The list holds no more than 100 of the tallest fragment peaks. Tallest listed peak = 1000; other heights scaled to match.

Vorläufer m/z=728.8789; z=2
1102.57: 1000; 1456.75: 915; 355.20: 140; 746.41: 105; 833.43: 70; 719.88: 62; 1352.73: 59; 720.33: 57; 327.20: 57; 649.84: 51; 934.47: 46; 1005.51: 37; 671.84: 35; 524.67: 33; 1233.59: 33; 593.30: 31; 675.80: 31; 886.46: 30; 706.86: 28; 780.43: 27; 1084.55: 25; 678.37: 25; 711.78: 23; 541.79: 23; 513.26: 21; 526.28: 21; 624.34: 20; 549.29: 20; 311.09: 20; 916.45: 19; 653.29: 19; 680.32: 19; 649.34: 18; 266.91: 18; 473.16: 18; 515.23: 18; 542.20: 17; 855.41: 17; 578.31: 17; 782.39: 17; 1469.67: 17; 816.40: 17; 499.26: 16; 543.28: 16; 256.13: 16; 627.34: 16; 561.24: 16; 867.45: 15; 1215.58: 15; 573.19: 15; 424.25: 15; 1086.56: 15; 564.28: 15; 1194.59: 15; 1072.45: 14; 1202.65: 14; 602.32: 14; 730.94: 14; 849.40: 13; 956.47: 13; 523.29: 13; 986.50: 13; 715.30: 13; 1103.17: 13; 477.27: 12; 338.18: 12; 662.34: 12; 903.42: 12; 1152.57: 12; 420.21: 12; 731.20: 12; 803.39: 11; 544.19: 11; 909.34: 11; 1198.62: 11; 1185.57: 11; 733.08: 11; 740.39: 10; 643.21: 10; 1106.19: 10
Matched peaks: y4 (477.27); y6 +TA (649.34); y7 +P (746.41); y8 +S (833.43); y9 +T (934.47); y10 +A (1005.51); y11 +P (1102.57); y13++ +PV (649.84); y14++ +G (678.37); b3 +TGP (256.13); b4 +V (355.20); b6 +PA (523.29); b7 +T (624.34); y8-NH3 (816.40); y11-H2O (1084.55); y11-NH3++ (543.28); p-H2O++ (719.88)
Peptide call: TGPVPATSPTATQTK
Confidence: 99%
PTMs: none; Formula: C62H105N17O23; Calculated mass: 1455.7569 Da; Intensity explained: 44%; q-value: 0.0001; Residues whose order the peaks leave open: T10-A11, T12-K15

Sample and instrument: organism=Periconia digitata. The sample: strain: Y3 (CNCM I-4278); material: mycelium. The peptides come from proteins digested with trypsin. Acquisition instrument: timsTOF Pro.